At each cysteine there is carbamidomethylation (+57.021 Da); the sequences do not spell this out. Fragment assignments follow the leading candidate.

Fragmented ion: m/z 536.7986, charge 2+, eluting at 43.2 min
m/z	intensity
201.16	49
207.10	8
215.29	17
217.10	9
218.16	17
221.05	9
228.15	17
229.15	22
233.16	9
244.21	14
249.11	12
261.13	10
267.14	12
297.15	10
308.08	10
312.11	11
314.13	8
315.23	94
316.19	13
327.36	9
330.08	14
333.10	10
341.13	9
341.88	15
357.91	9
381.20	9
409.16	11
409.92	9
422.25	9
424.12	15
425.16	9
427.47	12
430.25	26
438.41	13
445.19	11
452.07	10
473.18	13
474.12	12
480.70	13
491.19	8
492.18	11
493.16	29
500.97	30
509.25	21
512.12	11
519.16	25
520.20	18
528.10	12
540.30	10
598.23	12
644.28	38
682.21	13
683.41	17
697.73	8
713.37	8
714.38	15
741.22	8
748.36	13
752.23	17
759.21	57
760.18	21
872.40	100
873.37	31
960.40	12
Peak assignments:
872.40	y8
315.23	y3
759.21	y7
201.16	b2
644.28	y6
873.37	y8+i
430.25	y4
760.18	y7+i
218.16	y2
528.10	prec-H2O^2
314.13	b3
Possible sequences: {"SILDTLDPAK": "99%"}
Formula: C47H81N11O17
Error: +1.4 ppm
Explained intensity: 40%
From protein: HTH-type transcriptional regulator IolR (iolR, P46337)

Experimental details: Origin (species): Bacillus subtilis subsp. subtilis NCIB 3610 = ATCC 6051 = DSM 10. Experimental condition: strain: NCIB 3610; material: pellicle biofilm cells; time: 28 h. Digested with trypsin. The method of fragmentation was HCD. The fragment scans are low resolution (about ±0.5 m/z).